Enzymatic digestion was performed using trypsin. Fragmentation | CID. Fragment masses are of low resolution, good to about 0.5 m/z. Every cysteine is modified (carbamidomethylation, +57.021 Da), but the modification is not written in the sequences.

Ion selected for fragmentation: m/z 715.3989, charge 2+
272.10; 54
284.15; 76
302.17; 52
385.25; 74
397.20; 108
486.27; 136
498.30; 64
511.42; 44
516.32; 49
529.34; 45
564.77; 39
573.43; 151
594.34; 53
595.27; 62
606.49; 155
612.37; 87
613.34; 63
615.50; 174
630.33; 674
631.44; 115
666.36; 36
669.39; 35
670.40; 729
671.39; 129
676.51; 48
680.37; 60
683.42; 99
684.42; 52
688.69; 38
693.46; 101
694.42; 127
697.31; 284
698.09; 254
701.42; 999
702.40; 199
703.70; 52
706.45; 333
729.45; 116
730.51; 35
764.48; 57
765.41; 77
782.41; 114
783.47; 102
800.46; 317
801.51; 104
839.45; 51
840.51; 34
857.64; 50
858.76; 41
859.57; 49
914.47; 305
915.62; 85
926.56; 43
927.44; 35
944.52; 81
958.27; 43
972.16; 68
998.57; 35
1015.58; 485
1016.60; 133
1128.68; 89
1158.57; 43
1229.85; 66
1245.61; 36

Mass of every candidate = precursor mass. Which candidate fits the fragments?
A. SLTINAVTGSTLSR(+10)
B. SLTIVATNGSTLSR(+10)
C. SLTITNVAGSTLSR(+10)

The peptide is SLTITNVAGSTLSR(+10) (C). Matched b and y fragment ions: 18 for A, 17 for B and 21 for C.

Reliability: near certain, 99%
Peak labels:
272.10: y2
284.15: b3-H2O
302.17: b3
385.25: y3
397.20: b4-H2O
486.27: y4
498.30: b5-H2O
516.32: b5
573.43: y5
606.49: y12-H2O++
612.37: b6-H2O or y6-H2O
615.50: y12++
630.33: y6 or b6
683.42: y7-H2O
701.42: y7
702.40: y7 13C
706.45: prec-H2O++
729.45: b7
730.51: b7 13C
782.41: b8-H2O or y8-H2O
800.46: y8
801.51: y8 13C
839.45: b9-H2O
914.47: y9
915.62: y9 13C
926.56: b10-H2O
944.52: b10
998.57: y10-NH3
1015.58: y10
1016.60: y10 13C
1128.68: y11
1158.57: b12
1245.61: b13